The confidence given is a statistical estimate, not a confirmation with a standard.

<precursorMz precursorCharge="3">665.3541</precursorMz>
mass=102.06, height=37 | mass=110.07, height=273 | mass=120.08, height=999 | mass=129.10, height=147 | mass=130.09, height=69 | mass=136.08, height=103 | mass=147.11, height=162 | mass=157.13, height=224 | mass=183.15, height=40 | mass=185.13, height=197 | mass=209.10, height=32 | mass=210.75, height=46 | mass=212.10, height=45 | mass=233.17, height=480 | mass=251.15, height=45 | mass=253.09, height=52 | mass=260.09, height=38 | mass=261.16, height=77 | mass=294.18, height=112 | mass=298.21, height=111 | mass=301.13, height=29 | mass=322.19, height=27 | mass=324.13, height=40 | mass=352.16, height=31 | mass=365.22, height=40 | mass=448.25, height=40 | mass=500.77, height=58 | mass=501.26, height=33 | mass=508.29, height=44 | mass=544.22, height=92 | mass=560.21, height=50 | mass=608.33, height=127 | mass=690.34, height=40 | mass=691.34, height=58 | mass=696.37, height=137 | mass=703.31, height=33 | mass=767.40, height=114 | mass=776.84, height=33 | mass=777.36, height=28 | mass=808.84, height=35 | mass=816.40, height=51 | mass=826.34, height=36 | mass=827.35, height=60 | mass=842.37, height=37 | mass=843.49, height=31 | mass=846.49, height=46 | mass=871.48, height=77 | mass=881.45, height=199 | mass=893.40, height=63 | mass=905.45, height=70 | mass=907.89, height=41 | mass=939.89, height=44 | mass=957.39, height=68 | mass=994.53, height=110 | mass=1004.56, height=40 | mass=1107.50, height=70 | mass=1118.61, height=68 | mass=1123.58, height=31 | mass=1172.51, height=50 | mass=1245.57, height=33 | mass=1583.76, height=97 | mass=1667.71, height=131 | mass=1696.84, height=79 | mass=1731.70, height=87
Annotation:
- 508.29: y4
- 696.37: y6 +ST
- 767.40: y7 +A
- 881.45: y8 +N
- 994.53: y9 +L
- 1123.58: y10 +E
- 1583.76: y14
- 1696.84: y15 +L
- 185.13: b2 +AL
- 298.21: b3 +I
- 871.48: b8
- 500.77: b9^2+ +E
- 157.13: a2
- 843.49: a8
- 209.10: HA internal
- 251.15: LH internal
- 253.09: DH internal
- 322.19: LHA internal
- 324.13: HAD internal
- 102.06: E immonium
- 110.07: H immonium
- 120.08: F immonium
Interpretation: ALILHADHELNASTFTAR[Methyl] (highly likely, 85%)
Elemental formula: C88H140N26O27
Precursor mass error: +1.2 ppm
Bond coverage: 9 of 17
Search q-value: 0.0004
Protein's organism: Bacillus subtilis
Observed mass: 1993.040 Da
Order not shown by the fragments: A1-L2, H5-H8, S13-T14, F15-R18

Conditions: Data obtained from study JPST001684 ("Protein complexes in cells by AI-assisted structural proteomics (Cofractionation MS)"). The sample derives from Bacillus subtilis subsp. subtilis str. 168. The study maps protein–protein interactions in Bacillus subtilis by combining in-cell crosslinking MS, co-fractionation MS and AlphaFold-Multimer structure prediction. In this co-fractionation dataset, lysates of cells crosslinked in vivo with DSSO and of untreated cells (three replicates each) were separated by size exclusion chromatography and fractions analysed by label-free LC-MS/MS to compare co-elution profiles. The sample: strain: 168. Digestion enzyme: trypsin. Acquisition instrument: Q Exactive.